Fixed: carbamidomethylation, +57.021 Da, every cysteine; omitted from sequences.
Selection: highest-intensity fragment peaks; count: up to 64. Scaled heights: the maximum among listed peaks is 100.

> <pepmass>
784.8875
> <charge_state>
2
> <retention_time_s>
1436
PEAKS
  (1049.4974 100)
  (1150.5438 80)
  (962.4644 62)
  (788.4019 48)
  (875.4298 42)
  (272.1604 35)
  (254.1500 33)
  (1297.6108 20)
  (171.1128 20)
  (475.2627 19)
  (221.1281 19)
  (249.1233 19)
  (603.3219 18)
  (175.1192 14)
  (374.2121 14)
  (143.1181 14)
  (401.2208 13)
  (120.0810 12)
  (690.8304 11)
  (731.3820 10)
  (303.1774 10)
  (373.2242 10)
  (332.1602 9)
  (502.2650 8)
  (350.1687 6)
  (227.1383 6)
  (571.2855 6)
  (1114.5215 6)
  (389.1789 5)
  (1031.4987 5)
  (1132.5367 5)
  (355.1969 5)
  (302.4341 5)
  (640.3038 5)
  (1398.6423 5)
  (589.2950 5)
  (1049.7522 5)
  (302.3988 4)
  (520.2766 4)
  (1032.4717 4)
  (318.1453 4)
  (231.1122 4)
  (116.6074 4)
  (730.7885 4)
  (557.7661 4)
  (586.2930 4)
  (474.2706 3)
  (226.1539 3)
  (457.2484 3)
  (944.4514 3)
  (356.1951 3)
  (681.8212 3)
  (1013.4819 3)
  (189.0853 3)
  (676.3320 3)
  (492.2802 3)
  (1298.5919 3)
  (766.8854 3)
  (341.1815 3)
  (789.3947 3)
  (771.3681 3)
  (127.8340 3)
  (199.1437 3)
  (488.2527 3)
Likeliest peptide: GLTFTSSSGQQTAQR, high, 99%
Modifications: none
Formula: C64H105N21O25
Calculated mass: 1567.7590 Da
Precursor error: +0.9 ppm
Matched intensity: 86%
Bonds covered: 13 of 14
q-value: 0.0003
Species: Homo sapiens
Observed mass: 1567.760 Da
Peptide ends: one end was not made by the enzyme
Peak assignments:
120.0810: F immonium
143.1181: a2
171.1128: b2
175.1192: y1
189.0853: internal TS
221.1281: internal TF-28
231.1122: internal TF-18
249.1233: internal TF
254.1500: b3-18
272.1604: b3
303.1774: y2
332.1602: internal TFT-18
350.1687: internal TFT
374.2121: y3
401.2208: b4-18
457.2484: y4-18
475.2627: y4
492.2802: a5
502.2650: b5-18
520.2766: b5
586.2930: y5-17
589.2950: b6-18
603.3219: y5
640.3038: y12-18^2
676.3320: b7-18
690.8304: y13-18^2
731.3820: y6
771.3681: y7-17
788.4019: y7
875.4298: y8
944.4514: y9-18
962.4644: y9
1032.4717: y10-17
1049.4974: y10
1132.5367: y11-18
1150.5438: y11
1297.6108: y12

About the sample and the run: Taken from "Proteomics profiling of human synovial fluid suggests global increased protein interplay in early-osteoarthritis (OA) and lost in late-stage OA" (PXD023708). The biological material was derived from Homo sapiens. Experimental condition: material: synovial fluid; clinical group: knee osteoarthritis. Digest: trypsin. The measurements used Q Exactive HF-X as the mass spectrometer and HCD for fragmentation.